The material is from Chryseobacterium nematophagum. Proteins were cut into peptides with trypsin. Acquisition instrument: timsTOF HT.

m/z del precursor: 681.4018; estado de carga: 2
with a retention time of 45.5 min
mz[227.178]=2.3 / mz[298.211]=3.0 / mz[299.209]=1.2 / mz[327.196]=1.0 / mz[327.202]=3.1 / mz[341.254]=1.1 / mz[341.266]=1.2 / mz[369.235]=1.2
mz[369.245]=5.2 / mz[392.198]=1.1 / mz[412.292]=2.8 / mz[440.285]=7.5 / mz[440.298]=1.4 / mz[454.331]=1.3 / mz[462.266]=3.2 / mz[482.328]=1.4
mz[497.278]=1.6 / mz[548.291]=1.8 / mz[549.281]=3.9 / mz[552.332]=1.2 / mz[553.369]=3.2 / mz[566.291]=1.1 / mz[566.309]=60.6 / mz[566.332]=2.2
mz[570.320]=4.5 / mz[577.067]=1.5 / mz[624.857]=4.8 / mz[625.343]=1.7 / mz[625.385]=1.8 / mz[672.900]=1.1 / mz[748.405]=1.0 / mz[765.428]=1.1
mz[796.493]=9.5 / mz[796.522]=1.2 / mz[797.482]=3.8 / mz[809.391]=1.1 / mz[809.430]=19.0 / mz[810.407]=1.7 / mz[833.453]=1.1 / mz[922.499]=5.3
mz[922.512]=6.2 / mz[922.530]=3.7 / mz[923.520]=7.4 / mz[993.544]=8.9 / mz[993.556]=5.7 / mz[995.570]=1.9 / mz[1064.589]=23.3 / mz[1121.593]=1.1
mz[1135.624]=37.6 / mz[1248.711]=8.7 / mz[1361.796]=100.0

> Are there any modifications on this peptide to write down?
Negative.

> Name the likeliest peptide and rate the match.
LLAAALKDPFFR [almost certain, 99%]

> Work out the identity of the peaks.
227.178  b2
298.211  b3
327.202  int(LAAA)
341.254  a4
369.245  b4
392.198  int(PFF)
412.292  a5
440.285  b5
497.278  y8(2+)
549.281  y4-NH3
553.369  b6
566.309  y4
624.857  y11(2+)
796.493  b8
809.430  y6
922.512  y7
993.556  y8
1064.589  y9
1135.624  y10
1248.711  y11
1361.796  prec

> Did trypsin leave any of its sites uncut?
1, on the C-terminal side of K7.

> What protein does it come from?
Aminopeptidase N (D1631_07775, A0A3M7TEW1), residues 605 to 616; it is shared, with other genes numbering 1.